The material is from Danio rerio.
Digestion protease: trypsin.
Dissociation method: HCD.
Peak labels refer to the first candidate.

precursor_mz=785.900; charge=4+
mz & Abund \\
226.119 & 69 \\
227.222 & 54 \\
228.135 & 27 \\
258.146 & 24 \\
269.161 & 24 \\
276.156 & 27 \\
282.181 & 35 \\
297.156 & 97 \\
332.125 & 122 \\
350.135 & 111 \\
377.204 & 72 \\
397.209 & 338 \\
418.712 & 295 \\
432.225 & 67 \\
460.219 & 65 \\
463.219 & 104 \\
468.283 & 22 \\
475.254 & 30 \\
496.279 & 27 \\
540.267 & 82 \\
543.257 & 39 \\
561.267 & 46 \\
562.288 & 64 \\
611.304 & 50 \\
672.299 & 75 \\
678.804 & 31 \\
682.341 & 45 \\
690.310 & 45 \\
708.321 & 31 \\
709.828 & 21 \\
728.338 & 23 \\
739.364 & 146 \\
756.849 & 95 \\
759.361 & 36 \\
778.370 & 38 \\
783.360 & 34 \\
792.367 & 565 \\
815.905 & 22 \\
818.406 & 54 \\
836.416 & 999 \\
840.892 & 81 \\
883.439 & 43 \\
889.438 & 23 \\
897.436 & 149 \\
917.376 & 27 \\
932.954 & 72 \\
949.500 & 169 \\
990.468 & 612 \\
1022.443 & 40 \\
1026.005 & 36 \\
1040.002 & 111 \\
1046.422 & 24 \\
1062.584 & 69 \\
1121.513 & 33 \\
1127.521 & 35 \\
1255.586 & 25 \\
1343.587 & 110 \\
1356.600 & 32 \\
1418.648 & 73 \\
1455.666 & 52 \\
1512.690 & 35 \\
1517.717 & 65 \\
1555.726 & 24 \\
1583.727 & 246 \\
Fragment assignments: 226.12 [int. GAP] | 228.14 [int. VGA] | 258.15 [y2-H2O+] | 276.16 [y2+] | 282.18 [int. API] | 297.16 [int. PGAA] | 332.13 [b3-H2O+] | 350.14 [b3+] | 377.20 [y3+] | 397.21 [int. PIAD] | 418.71 [y8++] | 460.22 [int. PGAAY] | 463.22 [b4+] | 475.25 [y9++] | 496.28 [int. PIADV] | 540.27 [y4+] | 561.27 [int. PGAAYT] | 562.29 [b5+] | 611.30 [y5+] | 678.80 [b12++] | 682.34 [y6+] | 728.34 [b13++] | 739.36 [y7+] | 756.85 [b14++] | 783.36 [b15-H2O++] | 792.37 [b15++] | 818.41 [y8-H2O+] | 836.42 [y8+] | 840.89 [b16++] | 897.44 [b17++] | 932.95 [b18++] | 949.50 [y9+] | 990.47 [b19++] | 1040.00 [b20++] | 1062.58 [y10+] | 1356.60 [b12+] | 1455.67 [b13+] | 1512.69 [b14+] | 1555.73 [a15+] | 1583.73 [b15+]
Call: DSFIVYQGHHGDVGAPIADVILPGAAYTEK (confidence 99%)
Mods: none; Calculated monoisotopic mass: 3139.5615 Da; Source protein: NADH-ubiquinone oxidoreductase 75 kDa subunit, mitochondrial (ndufs1, Q5RKM2); Protein's organism: Danio rerio